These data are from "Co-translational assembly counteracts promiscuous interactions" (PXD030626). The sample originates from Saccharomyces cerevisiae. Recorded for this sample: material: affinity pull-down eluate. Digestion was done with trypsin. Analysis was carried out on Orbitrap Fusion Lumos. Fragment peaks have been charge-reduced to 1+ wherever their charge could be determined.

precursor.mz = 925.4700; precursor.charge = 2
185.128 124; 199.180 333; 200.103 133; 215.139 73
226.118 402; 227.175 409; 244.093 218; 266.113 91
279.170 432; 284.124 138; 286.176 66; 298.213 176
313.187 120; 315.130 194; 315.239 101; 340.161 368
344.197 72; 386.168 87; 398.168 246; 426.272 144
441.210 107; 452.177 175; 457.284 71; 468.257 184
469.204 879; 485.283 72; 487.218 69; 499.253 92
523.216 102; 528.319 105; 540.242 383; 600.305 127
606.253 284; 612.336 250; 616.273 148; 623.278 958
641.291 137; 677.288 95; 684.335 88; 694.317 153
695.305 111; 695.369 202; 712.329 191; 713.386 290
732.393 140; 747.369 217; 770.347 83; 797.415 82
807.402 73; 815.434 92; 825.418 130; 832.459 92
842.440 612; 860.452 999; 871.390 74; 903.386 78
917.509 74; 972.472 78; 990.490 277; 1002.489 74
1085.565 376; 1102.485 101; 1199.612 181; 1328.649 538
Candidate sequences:
- LLAQGETFPQNEATALF, probability 0.99
Modified residues: none; Molecular formula: C84H128N20O27; Error: -0.2 ppm; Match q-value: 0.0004; Protein match: Coatomer subunit gamma (SEC21, P32074); Protein's organism: Saccharomyces cerevisiae; Precursor neutral mass: 1848.925 Da; Residues whose order the peaks leave open: G5-E6, P9-Q10, A13-A15, L16-F17
Labelled peaks: 860.45 is b8, 469.20 is internal-PQNE, 842.44 is b8-18, 1328.65 is b12, 279.17 is y2, 227.18 is b2, 226.12 is internal-PQ, 540.24 is internal-PQNEA, 1085.57 is b10, 340.16 is internal-PQN, 199.18 is a2, 713.39 is b7, 990.49 is y9, 612.34 is b6, 244.09 is internal-NE, 747.37 is y7-18, 695.37 is b7-18, 315.13 is internal-QGE, 1199.61 is b11, 298.21 is b3, 426.27 is b4, 641.29 is internal-PQNEAT, 200.10 is internal-AQ, 185.13 is internal-LA, 313.19 is internal-LAQ, 832.46 is a8, 386.17 is internal-AQGE, 972.47 is y9-18, 286.18 is internal-TAL